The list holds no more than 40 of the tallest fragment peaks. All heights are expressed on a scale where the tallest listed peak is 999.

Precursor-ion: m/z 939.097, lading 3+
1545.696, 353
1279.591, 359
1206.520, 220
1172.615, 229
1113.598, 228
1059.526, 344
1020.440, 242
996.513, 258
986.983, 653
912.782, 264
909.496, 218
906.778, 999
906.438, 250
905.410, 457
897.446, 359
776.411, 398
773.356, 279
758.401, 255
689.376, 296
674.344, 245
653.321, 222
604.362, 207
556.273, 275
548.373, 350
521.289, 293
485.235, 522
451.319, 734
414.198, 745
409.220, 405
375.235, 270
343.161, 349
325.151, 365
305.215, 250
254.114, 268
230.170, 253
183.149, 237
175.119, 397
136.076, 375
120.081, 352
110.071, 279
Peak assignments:
- 110.071: Imm-H
- 136.076: Imm-Y
- 175.119: y1
- 305.215: whole tag
- 375.235: y3
- 521.289: b2
- 653.321: y5
- 689.376: b4
- 758.401: b5-H2O
- 773.356: y12^2
- 776.411: b5
- 905.410: y7
- 906.438: p-H3PO4^3
- 1020.440: y8
- 1059.526: b8-H3PO4
- 1172.615: b9-H3PO4
- 1206.520: y9
- 1545.696: y12
First choice: (tmtpro)-DTPASVDS(ph)IPLEWDHDYDLSR - 95%
Modifications: a TMTpro tag on the N-terminus and phosphorylation on S8
Molecular formula: C114[13C]7H181N28[15N]2O45P
Bond coverage: 10 of 20
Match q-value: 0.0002
Protein: Nesprin-1 (SYNE1, Q8NF91)
Position in protein: 8273-8293
Organism: Homo sapiens
Order taken from the database: D1-T2, P3-A4, V6-I9, P10-E12, H15-D16, Y17-D18, L19-S20

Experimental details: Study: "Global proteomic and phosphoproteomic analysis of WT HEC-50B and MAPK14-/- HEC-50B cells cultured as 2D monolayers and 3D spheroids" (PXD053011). Species of origin: Homo sapiens. Recorded for this sample: strain: HEC-50B; material: cells; time: 12 days culture; extract: phosphopeptides (Fe-NTA enrichment); mixed conditions: wild type and MAPK14 knockout, 2D monolayer and 3D spheroid; fraction: 4. The proteins were cleaved with trypsin. Instrument and fragmentation method: Orbitrap Exploris 480, HCD.